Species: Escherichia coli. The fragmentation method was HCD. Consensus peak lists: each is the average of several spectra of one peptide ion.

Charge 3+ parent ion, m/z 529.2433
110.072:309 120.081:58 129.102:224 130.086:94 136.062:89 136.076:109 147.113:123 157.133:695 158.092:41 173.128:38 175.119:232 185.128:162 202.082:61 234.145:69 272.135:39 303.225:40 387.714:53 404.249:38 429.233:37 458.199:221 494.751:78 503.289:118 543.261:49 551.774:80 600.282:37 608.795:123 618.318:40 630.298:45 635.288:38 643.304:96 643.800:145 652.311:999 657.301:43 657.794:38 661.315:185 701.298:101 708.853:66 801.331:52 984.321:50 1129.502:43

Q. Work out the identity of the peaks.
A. y1 175.119, y4 503.289, y5 618.318, y6^2 387.714, y11^2 701.298, b2 185.128, y1-NH3 158.092, y2-NH3 272.135, y7-H3PO4^2 429.233, y8-H3PO4^2 494.751, y9-H3PO4^2 551.774, y10-H3PO4^2 608.795, y11-H3PO4^2 652.311, y12-H3PO4^2 708.853, a2 157.133, int SN 202.082

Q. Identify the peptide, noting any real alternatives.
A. ALSNNMT[+79.9663]RDTLNR
Confidence: 0.99
Other candidates: nothing close

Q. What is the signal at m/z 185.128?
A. What appears at m/z 185.128 is b2, namely the first 2 residues (AL), charge 1+.

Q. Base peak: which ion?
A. m/z 652.311 is y11-H3PO4^2: the last 11 residues (SNNMTRDTLNR), charge 2+ after loss of phosphoric acid.

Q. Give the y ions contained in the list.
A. y1, y4, y5, y6 and y11.

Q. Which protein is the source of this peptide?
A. Probable transcriptional regulatory protein YebC (yebC, P0A8A0), residues 56 to 68.